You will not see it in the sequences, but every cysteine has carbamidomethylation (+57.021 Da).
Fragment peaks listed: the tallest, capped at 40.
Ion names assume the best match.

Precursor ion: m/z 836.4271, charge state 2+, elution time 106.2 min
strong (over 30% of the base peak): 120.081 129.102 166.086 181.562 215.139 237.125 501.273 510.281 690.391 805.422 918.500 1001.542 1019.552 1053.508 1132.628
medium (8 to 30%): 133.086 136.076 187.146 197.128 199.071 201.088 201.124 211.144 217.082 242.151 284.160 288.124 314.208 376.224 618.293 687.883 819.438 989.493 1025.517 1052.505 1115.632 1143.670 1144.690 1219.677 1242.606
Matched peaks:
imm. F	120.08
imm. Y	136.08
y1	166.09
int. EA	201.09
int. LS	201.12
int. SE	217.08
y2	237.13
int. SEA	288.12
b9-H2O^2	501.27
b9^2	510.28
b6	690.39
b7	805.42
b8	918.50
b9-H2O	1001.54
b9	1019.55
b10-NH3	1115.63
b10	1132.63
b11	1219.68
Top hit: KAYLDVDITLSSEAF, high, 99%
Elemental formula: C76H118N16O26
Theoretical neutral mass: 1670.8403 Da
Error: -0.4 ppm
Backbone bonds with an ion: 8 of 14
Taxon: Homo sapiens

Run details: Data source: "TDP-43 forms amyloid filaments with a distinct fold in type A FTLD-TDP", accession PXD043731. The sample was sourced from Homo sapiens. The proteins were cleaved with chymotrypsin. Mass spectrometer: Orbitrap Eclipse. Fragmentation method: HCD.